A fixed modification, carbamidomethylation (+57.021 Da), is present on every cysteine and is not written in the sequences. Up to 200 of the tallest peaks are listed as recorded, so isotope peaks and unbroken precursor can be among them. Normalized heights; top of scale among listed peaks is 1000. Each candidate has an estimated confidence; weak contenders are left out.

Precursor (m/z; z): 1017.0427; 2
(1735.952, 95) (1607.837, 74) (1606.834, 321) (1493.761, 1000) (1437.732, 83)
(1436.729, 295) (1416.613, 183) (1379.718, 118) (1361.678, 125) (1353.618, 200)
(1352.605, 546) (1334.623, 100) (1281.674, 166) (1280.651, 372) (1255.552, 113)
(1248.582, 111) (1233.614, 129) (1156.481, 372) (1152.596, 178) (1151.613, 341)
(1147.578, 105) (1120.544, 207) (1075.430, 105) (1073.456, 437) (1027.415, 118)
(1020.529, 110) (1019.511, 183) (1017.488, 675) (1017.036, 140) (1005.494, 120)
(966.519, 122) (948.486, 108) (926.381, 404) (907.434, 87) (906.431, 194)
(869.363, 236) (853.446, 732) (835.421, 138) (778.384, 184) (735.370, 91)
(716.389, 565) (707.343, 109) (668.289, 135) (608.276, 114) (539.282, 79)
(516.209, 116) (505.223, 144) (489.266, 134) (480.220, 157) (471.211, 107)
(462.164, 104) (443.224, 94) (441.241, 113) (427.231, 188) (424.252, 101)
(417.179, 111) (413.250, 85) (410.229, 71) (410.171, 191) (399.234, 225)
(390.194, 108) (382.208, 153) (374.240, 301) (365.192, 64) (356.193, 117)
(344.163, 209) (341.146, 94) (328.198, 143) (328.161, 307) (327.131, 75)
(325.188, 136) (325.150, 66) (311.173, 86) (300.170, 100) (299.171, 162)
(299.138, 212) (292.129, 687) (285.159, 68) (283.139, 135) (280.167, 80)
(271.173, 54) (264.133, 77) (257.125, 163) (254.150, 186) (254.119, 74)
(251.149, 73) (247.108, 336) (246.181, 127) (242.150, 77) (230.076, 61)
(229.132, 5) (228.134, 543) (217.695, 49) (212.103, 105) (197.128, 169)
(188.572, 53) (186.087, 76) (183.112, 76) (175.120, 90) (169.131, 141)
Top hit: GAVAGALGGVEGQIHGAVDGAVK (very strong, 99%)
Elemental formula: C87H145N27O29
Share of listed intensity explained: 35%
Backbone bonds with an ion: 15 of 22
Measured neutral mass: 2032.071 Da
Peak assignments: 228.134 b3+, 242.150 internal AVA, 246.181 y2+, 271.173 a4+, 299.171 b4+, 328.198 a5+, 356.193 b5+, 365.192 internal HGAV, 374.240 y4+, 399.234 a6+, 427.231 b6+, 489.266 y5+, 539.282 y11-NH3++, 716.389 y8+, 853.446 y9+, 966.519 y10+, 1017.036 parent++, 1151.613 y12+, 1280.651 y13+, 1379.718 y14+, 1436.729 y15+, 1437.732 y15+ M+1, 1493.761 y16+, 1606.834 y17+, 1607.837 y17+ M+1

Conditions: Experimental condition: organism: Cuerna striata; material: spermatostyles (pooled from several males); extract: SDS-PAGE gel slice, in-gel tryptic digest; fraction: gel slice 4. Digestion: trypsin. Instrument: Orbitrap Fusion Lumos.